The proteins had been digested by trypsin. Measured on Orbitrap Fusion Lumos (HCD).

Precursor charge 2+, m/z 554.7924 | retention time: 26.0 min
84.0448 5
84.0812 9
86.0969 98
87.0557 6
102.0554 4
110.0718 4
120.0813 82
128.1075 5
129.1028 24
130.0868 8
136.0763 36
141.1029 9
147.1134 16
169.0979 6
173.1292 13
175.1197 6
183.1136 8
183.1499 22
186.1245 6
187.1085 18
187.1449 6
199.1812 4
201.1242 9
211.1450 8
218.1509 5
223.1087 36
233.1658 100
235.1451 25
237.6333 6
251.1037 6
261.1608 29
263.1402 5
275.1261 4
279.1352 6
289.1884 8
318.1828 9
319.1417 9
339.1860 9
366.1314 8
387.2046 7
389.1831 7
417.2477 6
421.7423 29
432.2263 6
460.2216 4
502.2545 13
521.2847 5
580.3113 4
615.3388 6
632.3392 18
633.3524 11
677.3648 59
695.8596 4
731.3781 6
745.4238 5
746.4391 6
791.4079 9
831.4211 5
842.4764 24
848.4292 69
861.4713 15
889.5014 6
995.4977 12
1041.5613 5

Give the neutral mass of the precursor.
A neutral mass of 1107.570 Da follows from (m/z − 1.00728) × 2.

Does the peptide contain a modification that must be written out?
No modifications to list.

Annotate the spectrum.
147.1134 y1; 218.1509 y2; 289.1884 y3; 417.2477 y4; 580.3113 y5; 677.3648 y6; 339.1860 y6++; 791.4079 y7; 848.4292 y8; 995.4977 y9; 261.1608 b2; 318.1828 b3; 432.2263 b4; 129.1028 y1-H2O; 130.0868 y1-NH3; 201.1242 y2-NH3; 233.1658 a2; 319.1417 internal FGN; 389.1831 internal PYQ; 460.2216 internal PYQA; 84.0448 Imm-Q-NH3; 84.0812 Imm-K-NH3; 86.0969 Imm-L/I; 87.0557 Imm-N; 120.0813 Imm-F; 136.0763 Imm-Y

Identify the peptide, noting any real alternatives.
LFGNPYQAAK
Estimated confidence: high, 99%